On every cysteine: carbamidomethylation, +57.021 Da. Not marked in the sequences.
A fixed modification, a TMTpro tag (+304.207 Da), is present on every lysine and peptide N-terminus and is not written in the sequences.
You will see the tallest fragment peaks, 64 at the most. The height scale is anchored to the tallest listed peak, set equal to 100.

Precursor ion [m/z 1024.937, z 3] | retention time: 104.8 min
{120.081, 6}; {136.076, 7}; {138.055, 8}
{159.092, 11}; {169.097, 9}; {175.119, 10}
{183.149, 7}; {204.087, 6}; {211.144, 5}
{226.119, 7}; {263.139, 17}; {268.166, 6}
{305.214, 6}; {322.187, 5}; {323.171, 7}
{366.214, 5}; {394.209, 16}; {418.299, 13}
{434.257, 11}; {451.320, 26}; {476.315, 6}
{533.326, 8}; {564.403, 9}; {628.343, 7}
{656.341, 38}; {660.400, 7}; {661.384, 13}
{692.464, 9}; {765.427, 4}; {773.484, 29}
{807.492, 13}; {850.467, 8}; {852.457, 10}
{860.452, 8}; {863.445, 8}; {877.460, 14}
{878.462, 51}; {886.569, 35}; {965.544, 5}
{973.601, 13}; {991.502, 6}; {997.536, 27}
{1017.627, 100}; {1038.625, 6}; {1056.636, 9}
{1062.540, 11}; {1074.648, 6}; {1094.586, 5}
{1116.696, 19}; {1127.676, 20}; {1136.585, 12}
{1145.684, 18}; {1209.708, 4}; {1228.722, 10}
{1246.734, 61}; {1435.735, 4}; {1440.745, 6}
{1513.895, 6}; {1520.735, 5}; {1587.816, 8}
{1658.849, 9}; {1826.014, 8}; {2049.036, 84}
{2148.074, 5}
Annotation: 159.092 immonium W, 169.097 internal PA, 183.149 internal PI-CO, 211.144 internal PI, 268.166 internal PAV, 305.214 whole tag, 451.320 y1, 564.403 y2, 660.400 b3, 692.464 y3, 773.484 b4, 807.492 y4, 886.569 b5, 973.601 b6, 1017.627 y6, 1056.636 b7-H2O, 1074.648 b7, 1116.696 y7, 1127.676 b8-H2O, 1145.684 b8, 1228.722 b9-H2O, 1246.734 b9, 1513.895 b12, 1826.014 b15-H2O
ID: QLNLLSTATPAVGSWLVPIDQLK
Estimated confidence: 0.90
Runners-up: LQNLLSTATPAVGSWLVPIDQLK [0.10]
The peaks leave doubt about the order of one residue pair.
Modified residues: only the fixed ones | Formula: C129[13C]14H236N30[15N]4O39 | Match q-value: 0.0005 | Residues the ladder does not order: Q1-N3, P10-V12, G13-L16, P18-I19

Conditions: The sample originates from Rattus norvegicus. Conditions of this sample: material: hippocampus; time: young adult (8 weeks old at start); tmt mix: ethanol gavage and water gavage rats; fraction: 20. The sample was digested using trypsin. Data acquired on Q Exactive HF.